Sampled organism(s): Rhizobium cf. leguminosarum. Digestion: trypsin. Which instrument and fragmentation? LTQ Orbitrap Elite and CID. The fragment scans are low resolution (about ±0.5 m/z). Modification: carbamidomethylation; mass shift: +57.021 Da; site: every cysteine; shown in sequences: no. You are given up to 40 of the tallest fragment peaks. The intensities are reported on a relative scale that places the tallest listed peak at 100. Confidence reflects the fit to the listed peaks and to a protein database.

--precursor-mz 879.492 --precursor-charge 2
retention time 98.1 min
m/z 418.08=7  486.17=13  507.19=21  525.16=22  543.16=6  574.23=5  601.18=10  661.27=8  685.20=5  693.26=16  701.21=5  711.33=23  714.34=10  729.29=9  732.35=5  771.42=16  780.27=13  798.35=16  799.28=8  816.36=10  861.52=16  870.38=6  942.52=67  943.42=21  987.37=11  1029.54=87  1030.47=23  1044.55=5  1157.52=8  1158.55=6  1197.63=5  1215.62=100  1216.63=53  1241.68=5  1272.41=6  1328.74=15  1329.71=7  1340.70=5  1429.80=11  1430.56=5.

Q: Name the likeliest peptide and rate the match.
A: GLGTTIWSPLASGVLTGK
Reliability: 99%

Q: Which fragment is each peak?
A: 418.08 [y4]; 574.23 [y6 +GV]; 661.27 [y7 +S]; 732.35 [y8 +A]; 942.52 [y10 +PL]; 1029.54 [y11 +S]; 1215.62 [y12 +W]; 1328.74 [y13 +I]; 1429.80 [y14 +T]; 543.16 [b6]; 729.29 [b7 +W]; 816.36 [b8 +S]; 1241.68 [b13]; 1340.70 [b14 +V]; 714.34 [y8-H2O]; 1197.63 [y12-H2O]; 525.16 [b6-H2O]; 711.33 [b7-H2O]; 798.35 [b8-H2O]; 701.21 [a7]; 870.38 [parent-H2O++]; 799.28 [b8-H2O M+1]; 943.42 [y10 M+1]; 1030.47 [y11 M+1]; 1216.63 [y12 M+1]; 1329.71 [y13 M+1]

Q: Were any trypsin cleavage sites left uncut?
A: The peptide contains none.

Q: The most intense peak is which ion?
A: m/z 1215.62, ion y12, the last 12 residues (WSPLASGVLTGK), charge 1+.

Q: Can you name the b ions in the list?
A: b6, b7, b8, b13 and b14.